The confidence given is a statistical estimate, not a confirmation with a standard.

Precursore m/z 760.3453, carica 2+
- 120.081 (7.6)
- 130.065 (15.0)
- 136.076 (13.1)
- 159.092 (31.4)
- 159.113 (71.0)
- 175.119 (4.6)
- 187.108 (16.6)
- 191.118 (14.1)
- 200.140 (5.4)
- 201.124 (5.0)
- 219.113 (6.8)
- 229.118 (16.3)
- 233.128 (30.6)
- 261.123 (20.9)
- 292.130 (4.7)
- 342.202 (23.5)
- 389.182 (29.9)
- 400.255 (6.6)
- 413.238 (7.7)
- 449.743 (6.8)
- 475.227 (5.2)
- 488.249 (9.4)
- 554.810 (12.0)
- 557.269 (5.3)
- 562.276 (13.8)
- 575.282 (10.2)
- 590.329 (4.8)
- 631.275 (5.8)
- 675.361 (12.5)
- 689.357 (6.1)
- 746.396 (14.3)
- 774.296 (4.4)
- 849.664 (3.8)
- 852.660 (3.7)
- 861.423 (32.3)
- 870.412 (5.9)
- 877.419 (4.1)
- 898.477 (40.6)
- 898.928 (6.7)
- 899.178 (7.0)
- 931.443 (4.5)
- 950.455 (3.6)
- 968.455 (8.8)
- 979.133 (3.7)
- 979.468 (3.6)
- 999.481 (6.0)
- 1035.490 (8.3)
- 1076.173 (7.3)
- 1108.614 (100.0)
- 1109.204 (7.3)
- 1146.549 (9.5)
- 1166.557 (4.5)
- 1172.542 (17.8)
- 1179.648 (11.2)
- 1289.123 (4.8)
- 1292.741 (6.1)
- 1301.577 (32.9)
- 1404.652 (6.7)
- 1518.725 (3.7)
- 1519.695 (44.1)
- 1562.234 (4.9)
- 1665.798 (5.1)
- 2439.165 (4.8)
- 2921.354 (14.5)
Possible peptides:
#1 AFEN[Ammonia-loss]DVDALC[Carbamidomethyl]NLR (70%)
Neutral mass: 1518.676 Da
Assignments: immonium F 120.081, y(1) 175.119, a(2) 191.118, b(2) 219.113, y(4) 562.276, y(5) 675.361, y(6) 746.396, b(7) 774.296, y(7) 861.423, y(10) 1172.542, y(11) 1301.577

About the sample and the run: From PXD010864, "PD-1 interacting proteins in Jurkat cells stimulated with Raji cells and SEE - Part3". Sample source (organism): Homo sapiens. Experimental condition: strain: Jurkat T cells with Raji B cells; material: cell lysate; extract: Strep-Tactin affinity purification of PD-1 complexes. The digestion used trypsin. Spectrometer: Orbitrap Fusion Lumos. Fragments with a clear isotope pattern were recalculated as singly charged ions.